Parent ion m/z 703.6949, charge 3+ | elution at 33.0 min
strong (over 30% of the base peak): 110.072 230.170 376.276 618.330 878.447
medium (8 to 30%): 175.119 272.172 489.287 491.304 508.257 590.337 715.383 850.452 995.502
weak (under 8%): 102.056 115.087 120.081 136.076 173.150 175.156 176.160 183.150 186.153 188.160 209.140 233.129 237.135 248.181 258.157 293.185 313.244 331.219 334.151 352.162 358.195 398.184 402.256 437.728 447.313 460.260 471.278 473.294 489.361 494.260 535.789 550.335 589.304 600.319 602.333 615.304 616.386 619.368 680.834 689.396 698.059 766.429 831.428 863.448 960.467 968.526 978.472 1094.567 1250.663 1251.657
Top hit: (+229.16)-TASEPYHVDNFQDK(+229.16) 99%
Modified residues: a TMT 6/10/11-plex tag on the N-terminus and a TMT 6/10/11-plex tag on K14 | Chemical formula: C88[13C]8H143N21[15N]2O30 | Monoisotopic mass: 2108.0580 Da | Mass error: +2.3 ppm | Matched intensity: 78% | Bonds covered: 13 of 13 | Organism: Mus musculus | Neutral mass: 2108.063 Da | Residues the ladder does not order: none
Explained peaks: 102.056 -> E immonium, 110.072 -> H immonium, 120.081 -> F immonium, 136.076 -> Y immonium, 209.140 -> HV-CO internal, 230.170 -> whole tag, 237.135 -> HV internal, 331.219 -> b1, 352.162 -> HVD internal, 376.276 -> y1, 398.184 -> PYH internal, 402.256 -> b2, 471.278 -> b3-H2O, 473.294 -> y2-H2O, 489.287 -> b3, 491.304 -> y2, 508.257 -> b7^2+, 590.337 -> a4, 600.319 -> b4-H2O, 602.333 -> y3-NH3, 615.304 -> b9^2+, 618.330 -> b4, 619.368 -> y3, 715.383 -> b5, 766.429 -> y4, 850.452 -> a6, 863.448 -> y5-NH3, 878.447 -> b6, 978.472 -> y6-NH3, 995.502 -> y6, 1094.567 -> y7

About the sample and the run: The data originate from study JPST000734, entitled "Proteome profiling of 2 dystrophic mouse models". The specimen is from Mus musculus. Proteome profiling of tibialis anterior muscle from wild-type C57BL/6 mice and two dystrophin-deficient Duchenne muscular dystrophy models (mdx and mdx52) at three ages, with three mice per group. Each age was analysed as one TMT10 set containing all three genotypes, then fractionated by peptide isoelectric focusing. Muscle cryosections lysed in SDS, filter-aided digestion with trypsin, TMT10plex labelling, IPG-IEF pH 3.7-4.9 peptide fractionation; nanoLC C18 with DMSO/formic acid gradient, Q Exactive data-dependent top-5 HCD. Sample conditions: strain: C57BL/6 background; material: tibialis anterior muscle; health: mixed: healthy and Duchenne muscular dystrophy models; multiplexed genotypes: wild type, mdx, mdx52 (3 mice each); fraction: IEF fraction 49. Cleavage enzyme: trypsin. For these measurements the instrument was Q Exactive and fragmentation was done by HCD.